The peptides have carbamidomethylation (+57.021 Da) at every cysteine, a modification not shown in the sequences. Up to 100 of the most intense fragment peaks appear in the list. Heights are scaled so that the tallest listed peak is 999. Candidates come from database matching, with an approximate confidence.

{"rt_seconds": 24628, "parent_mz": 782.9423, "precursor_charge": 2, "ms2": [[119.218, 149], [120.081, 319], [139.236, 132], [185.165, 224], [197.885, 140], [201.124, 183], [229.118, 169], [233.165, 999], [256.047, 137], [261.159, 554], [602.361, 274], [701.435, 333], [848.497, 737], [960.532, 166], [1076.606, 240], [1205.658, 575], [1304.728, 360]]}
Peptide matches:
- FLVEDLFVSGLIGR - 90%
Modifications: none
Chemical formula: C74H117N17O20
Precursor mass error: +2.5 ppm
Intensity explained: 83%
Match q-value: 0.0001
Order not shown by the fragments: F1-L2, D5-L6, S9-R14
Fragment matches: a2+ (233.17); y8+ (848.50); y11+ (1205.66); b2+ (261.16); y12+ (1304.73); y7+ (701.44); Imm-F (120.08); y6+ (602.36); y10+ (1076.61); internal-VE-CO (201.12); internal-VE (229.12)

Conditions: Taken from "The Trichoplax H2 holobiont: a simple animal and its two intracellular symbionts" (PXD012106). The origin of the sample is Trichoplax sp. H2. Experimental condition: material: whole animals. Proteins were cut into peptides with trypsin. Fragment spectra were generated by HCD and measured on Q Exactive.